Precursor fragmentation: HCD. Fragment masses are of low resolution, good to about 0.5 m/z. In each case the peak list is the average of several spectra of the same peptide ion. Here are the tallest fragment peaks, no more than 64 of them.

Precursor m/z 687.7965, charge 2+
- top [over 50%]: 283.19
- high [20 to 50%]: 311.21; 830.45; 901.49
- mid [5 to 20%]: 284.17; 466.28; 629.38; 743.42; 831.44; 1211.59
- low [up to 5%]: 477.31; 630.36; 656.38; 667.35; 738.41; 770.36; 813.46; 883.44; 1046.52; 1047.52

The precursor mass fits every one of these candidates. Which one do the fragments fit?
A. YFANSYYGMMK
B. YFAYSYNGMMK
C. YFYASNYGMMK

Option C, YFYASNYGMMK. Matched b and y ions stand at 4 for A, 5 for B and 7 for C.

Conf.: very high, 99%
Peaks accounted for:
* 466.28 = y4
* 629.38 = y5
* 743.42 = y6
* 830.45 = y7
* 901.49 = y8
* 311.21 = b2
* 813.46 = y7-NH3
* 883.44 = y8-H2O
* 1046.52 = y9-H2O
* 283.19 = a2
* 630.36 = y5 iso1
* 831.44 = y7 iso1